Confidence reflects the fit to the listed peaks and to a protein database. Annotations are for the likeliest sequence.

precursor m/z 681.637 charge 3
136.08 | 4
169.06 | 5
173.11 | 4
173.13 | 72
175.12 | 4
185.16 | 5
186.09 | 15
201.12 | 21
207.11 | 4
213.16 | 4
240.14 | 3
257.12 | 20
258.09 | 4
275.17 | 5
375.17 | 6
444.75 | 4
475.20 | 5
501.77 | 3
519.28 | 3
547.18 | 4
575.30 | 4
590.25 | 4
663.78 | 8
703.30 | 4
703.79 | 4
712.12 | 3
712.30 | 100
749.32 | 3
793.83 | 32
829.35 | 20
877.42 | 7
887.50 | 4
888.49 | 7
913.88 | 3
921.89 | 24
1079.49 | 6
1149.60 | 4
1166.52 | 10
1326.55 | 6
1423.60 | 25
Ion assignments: 175.12 [y1] | 749.32 [y6] | 375.17 [y6 2+] | 877.42 [y7] | 1079.49 [y9] | 1166.52 [y10] | 1326.55 [y11] | 663.78 [y11 2+] | 793.83 [y13 2+] | 829.35 [y14 2+] | 921.89 [y16 2+] | 201.12 [b2] | 240.14 [b3-H2O] | 703.30 [b13-H2O 2+] | 703.79 [b13-NH3 2+] | 173.13 [a2] | 186.09 [GQ internal] | 257.12 [GQA internal] | 258.09 [PC(cam) internal] | 547.18 [PC(cam)SSD internal] | 136.08 [imm. Y]
Suggested sequence: SLGQAYPC(cam)SSDKEC(cam)EVGR (99%)
Molecular formula: C82H131N25O32S2 | Backbone bonds with an ion: 9 of 17 | From protein: Dickkopf-related protein 2 (Dkk2, Q9QYZ8) | Residues: 71-88 | Organism: Mus musculus | Residues the ladder does not order: S1-L2, G3-Q4, Y6-P7, S10-D11, E13-G17

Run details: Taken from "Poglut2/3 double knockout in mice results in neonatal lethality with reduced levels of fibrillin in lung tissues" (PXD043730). Material from Mus musculus was analysed. Proteins were cut into peptides with trypsin. The instrument was Q Exactive, and the fragmentation method was HCD.